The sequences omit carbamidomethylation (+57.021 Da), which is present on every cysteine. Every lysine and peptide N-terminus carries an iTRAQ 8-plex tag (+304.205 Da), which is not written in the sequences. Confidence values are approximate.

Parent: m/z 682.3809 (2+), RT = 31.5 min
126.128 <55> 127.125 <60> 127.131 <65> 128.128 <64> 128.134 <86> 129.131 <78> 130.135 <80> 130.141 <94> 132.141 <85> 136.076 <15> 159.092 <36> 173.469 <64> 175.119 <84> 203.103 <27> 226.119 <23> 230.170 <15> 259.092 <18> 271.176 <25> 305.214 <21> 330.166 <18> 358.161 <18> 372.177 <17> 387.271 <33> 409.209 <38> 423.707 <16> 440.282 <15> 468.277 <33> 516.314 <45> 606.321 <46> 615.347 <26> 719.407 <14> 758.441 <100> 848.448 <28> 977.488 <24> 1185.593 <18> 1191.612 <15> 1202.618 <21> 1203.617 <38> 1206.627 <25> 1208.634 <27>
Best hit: WDIEEVIR 99%
Mods: only the fixed ones | Chemical formula: C55[13C]7H98N15[15N]O18 | Theoretical neutral mass: 1362.7450 Da | Matched intensity: 31% | Measured neutral mass: 1362.747 Da | Order taken from the database: W1-D2, V6-I7
Explained peaks:
126.128 <55>(?) 127.125 <60>(?) 127.131 <65>(?) 128.128 <64>(?) 128.134 <86>(?) 129.131 <78>(?) 130.135 <80>(?) 130.141 <94>(?) 132.141 <85>(?) 136.076 <15>(?) 159.092 <36>(W immonium) 173.469 <64>(?) 175.119 <84>(y1) 203.103 <27>(?) 226.119 <23>(?) 230.170 <15>(?) 259.092 <18>(?) 271.176 <25>(y2-17) 305.214 <21>(intact tag) 330.166 <18>(?) 358.161 <18>(int DIE) 372.177 <17>(int IEE) 387.271 <33>(y3) 409.209 <38>(?) 423.707 <16>(?) 440.282 <15>(?) 468.277 <33>(?) 516.314 <45>(y4) 606.321 <46>(b2) 615.347 <26>(?) 719.407 <14>(b3) 758.441 <100>(y6) 848.448 <28>(b4) 977.488 <24>(b5) 1185.593 <18>(?) 1191.612 <15>(?) 1202.618 <21>(?) 1203.617 <38>(?) 1206.627 <25>(?) 1208.634 <27>(?)

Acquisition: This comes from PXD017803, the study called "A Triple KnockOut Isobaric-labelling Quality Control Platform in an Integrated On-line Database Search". This sample is of Saccharomyces cerevisiae origin. The study presents a quality control platform for isobaric-tag (TMTpro) quantification built on a Triple Knock-Out yeast digest standard, in which knockout channels reveal ratio compression from ion interference. Labelled standard digests are acquired with different acquisition methods to compare interference and instrument performance. Enzyme used for proteolysis: trypsin. The fragmentation method was HCD.